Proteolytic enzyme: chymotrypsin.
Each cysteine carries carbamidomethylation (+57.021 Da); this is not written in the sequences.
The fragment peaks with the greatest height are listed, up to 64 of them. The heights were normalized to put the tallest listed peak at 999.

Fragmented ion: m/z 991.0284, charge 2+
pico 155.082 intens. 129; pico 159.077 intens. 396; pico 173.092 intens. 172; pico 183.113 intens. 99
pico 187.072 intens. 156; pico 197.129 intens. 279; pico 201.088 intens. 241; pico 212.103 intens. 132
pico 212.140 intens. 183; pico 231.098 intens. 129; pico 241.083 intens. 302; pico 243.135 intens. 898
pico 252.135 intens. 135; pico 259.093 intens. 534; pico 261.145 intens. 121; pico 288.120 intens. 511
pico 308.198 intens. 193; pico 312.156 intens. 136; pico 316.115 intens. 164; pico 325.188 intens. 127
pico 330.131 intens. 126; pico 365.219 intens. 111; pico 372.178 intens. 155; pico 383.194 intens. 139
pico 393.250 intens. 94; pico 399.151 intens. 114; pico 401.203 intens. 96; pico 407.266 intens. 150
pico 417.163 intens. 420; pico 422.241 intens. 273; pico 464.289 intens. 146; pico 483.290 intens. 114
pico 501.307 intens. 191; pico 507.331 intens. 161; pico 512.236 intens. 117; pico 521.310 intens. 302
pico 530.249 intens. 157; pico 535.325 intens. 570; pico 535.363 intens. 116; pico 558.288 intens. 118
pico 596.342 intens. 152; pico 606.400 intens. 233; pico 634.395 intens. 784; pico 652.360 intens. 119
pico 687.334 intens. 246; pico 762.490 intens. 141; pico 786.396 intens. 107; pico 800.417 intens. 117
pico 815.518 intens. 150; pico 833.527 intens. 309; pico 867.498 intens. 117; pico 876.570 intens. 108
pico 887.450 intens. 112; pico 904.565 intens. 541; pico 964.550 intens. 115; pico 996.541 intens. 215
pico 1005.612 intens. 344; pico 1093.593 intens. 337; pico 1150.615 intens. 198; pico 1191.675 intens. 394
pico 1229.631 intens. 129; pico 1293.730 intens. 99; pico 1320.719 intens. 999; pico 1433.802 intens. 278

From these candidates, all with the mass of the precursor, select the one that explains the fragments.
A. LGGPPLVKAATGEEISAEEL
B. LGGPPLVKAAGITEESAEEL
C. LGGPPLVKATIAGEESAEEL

A, that is, LGGPPLVKAATGEEISAEEL.

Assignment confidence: 0.99
Fragment annotation: y2 261.145; b4 325.188; b5 422.241; b6 535.325; b7 634.395; b8 762.490; b9 833.527; b10 904.565; b11 1005.612; b13 1191.675; b13^2 596.342; b14 1320.719; b15 1433.802; y2-18 243.135; y3-18 372.178; y5-18 530.249; b9-18 815.518; a6 507.331; a7 606.400; a10 876.570; int GP 155.082; int TG 159.077; int AT 173.092; int GE 187.072; int AE 201.088; int GGP 212.103; int EE-28 231.098; int EE-18 241.083; int GPP 252.135; int EE 259.093; int TGE 288.120; int PPL 308.198; int GEE 316.115; int AEE 330.131; int GPPL 365.219; int EISA 401.203; int PPLV 407.266; int TGEE 417.163; int PPLVK 535.363